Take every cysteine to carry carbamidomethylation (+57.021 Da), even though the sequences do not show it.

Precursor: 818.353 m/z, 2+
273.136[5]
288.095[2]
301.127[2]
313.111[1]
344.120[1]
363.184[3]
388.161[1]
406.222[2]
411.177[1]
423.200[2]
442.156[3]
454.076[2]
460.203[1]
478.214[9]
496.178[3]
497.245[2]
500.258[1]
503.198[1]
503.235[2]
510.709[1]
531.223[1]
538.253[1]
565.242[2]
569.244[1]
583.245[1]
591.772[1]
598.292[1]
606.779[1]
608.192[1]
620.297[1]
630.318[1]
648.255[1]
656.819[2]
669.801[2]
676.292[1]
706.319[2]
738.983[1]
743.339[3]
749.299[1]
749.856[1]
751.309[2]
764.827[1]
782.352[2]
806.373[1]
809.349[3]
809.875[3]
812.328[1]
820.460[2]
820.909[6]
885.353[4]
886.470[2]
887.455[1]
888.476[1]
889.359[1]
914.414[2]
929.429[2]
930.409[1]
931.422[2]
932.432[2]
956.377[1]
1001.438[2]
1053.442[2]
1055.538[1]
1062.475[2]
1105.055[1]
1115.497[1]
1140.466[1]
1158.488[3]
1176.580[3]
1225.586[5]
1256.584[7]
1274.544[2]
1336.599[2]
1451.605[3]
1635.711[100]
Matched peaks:
273.136,a2
301.127,b2
363.184,y3
460.203,y4-H2O
478.214,y4
503.198,b4-H2O
565.242,y5
809.349,precursor-H2O²⁺
885.353,b7
914.414,y8
1001.438,y9
1053.442,b9-H2O
1115.497,y10
1140.466,b10-H2O
1158.488,b10
Putative peptide: HYGYNSYSVSN[Deamidated]SEK (0.90)
Mods: deamidation on N11
Elemental formula: C71H98N18O27
Monoisotopic mass: 1634.6849 Da
Matched intensity: 16%
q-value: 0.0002
Protein match: Cathepsin B (CTSB, P07858)
Taxon: Homo sapiens
Measured neutral mass: 1634.691 Da
Order not shown by the fragments: H1-Y2, G3-Y4, S8-V9, S12-K14

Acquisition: Source organism: Homo sapiens. Proteins were digested with trypsin. Note that the instrument was timsTOF Pro. Note that fragments of known charge are reported as if singly charged.